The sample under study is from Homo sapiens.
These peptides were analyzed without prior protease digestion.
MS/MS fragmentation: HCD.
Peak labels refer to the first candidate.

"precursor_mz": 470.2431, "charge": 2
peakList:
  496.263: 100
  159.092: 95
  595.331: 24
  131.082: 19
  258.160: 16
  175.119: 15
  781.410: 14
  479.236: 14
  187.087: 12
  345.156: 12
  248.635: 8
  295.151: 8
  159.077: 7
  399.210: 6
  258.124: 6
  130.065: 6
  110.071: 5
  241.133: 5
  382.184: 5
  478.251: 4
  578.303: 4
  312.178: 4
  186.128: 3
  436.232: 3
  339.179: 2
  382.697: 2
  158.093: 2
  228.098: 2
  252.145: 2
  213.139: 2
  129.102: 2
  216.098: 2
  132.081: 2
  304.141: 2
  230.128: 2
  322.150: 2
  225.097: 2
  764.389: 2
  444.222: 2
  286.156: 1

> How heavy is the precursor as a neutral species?
Neutral mass: 938.472 Da; formula: (m/z − 1.00728) × 2.

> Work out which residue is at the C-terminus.
The residue is arginine (R).

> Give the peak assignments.
mz,ion
175.119,y1
312.178,y2
399.210,y3
496.263,y4
248.635,y4++
595.331,y5
781.410,y6
159.077,b2
345.156,b3
444.222,b4
158.093,y1-NH3
295.151,y2-NH3
382.184,y3-NH3
478.251,y4-H2O
479.236,y4-NH3
578.303,y5-NH3
764.389,y6-NH3
382.697,y6-NH3++
131.082,a2
225.097,int(SH)
230.128,int(AW-CO)
258.124,int(AW)
258.160,int(WV-CO)
286.156,int(WV)
304.141,int(PSH-H2O)
322.150,int(PSH)
110.071,imm H
159.092,imm W

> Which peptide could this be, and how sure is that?
SAWVPSHR - 99%

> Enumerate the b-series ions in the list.
b2, b3 and b4.

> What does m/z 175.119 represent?
Peak at m/z 175.119, assigned y1: the last residue (R), charge 1+.